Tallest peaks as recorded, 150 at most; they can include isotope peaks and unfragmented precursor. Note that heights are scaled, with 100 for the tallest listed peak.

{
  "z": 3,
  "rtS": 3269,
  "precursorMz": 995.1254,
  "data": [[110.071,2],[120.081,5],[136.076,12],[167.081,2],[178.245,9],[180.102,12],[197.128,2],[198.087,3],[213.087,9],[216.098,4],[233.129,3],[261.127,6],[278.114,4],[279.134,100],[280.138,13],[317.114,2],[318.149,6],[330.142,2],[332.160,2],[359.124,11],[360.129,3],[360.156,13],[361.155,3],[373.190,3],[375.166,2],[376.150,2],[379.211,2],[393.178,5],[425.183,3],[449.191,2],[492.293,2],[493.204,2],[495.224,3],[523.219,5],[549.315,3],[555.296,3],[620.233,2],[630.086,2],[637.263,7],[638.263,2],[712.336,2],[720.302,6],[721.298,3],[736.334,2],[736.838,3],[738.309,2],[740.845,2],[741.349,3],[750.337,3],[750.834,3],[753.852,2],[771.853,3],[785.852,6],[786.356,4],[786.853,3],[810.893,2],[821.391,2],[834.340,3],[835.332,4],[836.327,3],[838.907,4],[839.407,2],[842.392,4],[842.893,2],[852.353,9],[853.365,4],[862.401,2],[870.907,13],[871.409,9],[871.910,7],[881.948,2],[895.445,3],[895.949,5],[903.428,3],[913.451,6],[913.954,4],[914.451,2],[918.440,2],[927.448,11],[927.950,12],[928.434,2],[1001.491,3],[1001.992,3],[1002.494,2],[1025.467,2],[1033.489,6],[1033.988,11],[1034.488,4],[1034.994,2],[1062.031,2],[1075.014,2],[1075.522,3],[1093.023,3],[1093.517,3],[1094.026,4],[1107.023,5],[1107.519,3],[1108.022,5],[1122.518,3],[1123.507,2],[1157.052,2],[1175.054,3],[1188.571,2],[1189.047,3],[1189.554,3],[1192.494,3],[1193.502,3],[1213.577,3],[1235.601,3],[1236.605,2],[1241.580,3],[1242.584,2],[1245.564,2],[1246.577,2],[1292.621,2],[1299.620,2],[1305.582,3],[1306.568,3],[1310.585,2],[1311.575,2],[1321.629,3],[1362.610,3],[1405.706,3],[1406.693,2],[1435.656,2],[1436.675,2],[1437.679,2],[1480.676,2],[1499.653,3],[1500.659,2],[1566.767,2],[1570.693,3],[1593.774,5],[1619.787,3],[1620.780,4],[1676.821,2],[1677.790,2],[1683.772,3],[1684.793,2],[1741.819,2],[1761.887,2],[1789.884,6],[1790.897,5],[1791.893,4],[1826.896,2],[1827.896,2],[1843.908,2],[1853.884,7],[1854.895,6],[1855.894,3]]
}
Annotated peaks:
| m/z | ion |
|---|---|
| 279.134 | y(2) +PY |
| 393.178 | y(3) +N |
| 1435.656 | y(25)^2 |
| 261.127 | b(2) +LM(ox) |
| 318.149 | b(3) +G |
| 449.191 | b(4) +M |
| 1192.494 | b(10) |
| 1305.582 | b(11) +L |
| 1362.610 | b(12) +G |
| 1499.653 | b(13) +H |
| 750.337 | b(13)^2 |
| 1570.693 | b(14) +A |
| 785.852 | b(14)^2 |
| 1683.772 | b(15) +L |
| 842.392 | b(15)^2 |
| 870.907 | b(16)^2 +G |
| 1853.884 | b(17) +L |
| 927.448 | b(17)^2 |
| 1033.489 | b(19)^2 +PD |
| 1107.023 | b(20)^2 +F |
| 1188.571 | b(21)^2 +Y |
| 1245.564 | b(22)^2 +N |
| 375.166 | y(3)-18 |
| 376.150 | y(3)-17 |
| 197.128 | b(2)-64 |
| 555.296 | b(6)-64 |
| 862.401 | b(8)-64 |
| 523.219 | b(9)-18^2 |
| 1241.580 | b(11)-64 |
| 1619.787 | b(15)-64 |
| 1789.884 | b(17)-64 |
| 918.440 | b(17)-18^2 |
| 233.129 | a(2) |
| 198.087 | int NT-18 |
| 213.087 | int PD |
| 216.098 | int NT |
| 278.114 | int YN |
| 330.142 | int NTN |
| 360.156 | int PDF |
| 379.211 | int LGHA |
| 425.183 | int FYN |
| 493.204 | int YNTN |
| 637.263 | int PDFYN |
| 738.309 | int PDFYNT |
| 110.071 | imm(H) |
| 120.081 | imm(F) |
| 136.076 | imm(Y) |
| 280.138 | y(2) M+1 |
| 638.263 | int PDFYN M+1 |
| 750.834 | b(13)^2 M+1 |
| 786.356 | b(14)^2 M+1 |
| 786.853 | b(14)^2 M+2 |
| 842.893 | b(15)^2 M+1 |
| 871.409 | b(16)^2 M+1 |
| 871.910 | b(16)^2 M+2 |
| 927.950 | b(17)^2 M+1 |
| 1033.988 | b(19)^2 M+1 |
| 1034.488 | b(19)^2 M+2 |
| 1034.994 | b(19)^2 M+3 |
| 1107.519 | b(20)^2 M+1 |
| 1108.022 | b(20)^2 M+2 |
| 1193.502 | b(10) M+1 |
| 1242.584 | b(11)-64 M+1 |
| 1500.659 | b(13) M+1 |
| 1620.780 | b(15)-64 M+1 |
| 1790.897 | b(17)-64 M+1 |
| 1791.893 | b(17)-64 M+2 |
| 1854.895 | b(17) M+1 |
| 1855.894 | b(17) M+2 |
Assignment: LM(ox)GMGIFC(cam)HELGHALGLPDFYNTNPY - 0.95
Elemental formula: C135H195N33O38S3; Theoretical neutral mass: 2982.3503 Da; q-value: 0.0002; Termini: one end was not made by the enzyme

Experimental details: The sample material stems from Prevotella intermedia ATCC 25611 = DSM 20706. Sample conditions: strain: ATCC 25611. Digested with trypsin. Acquired on Orbitrap Fusion Lumos.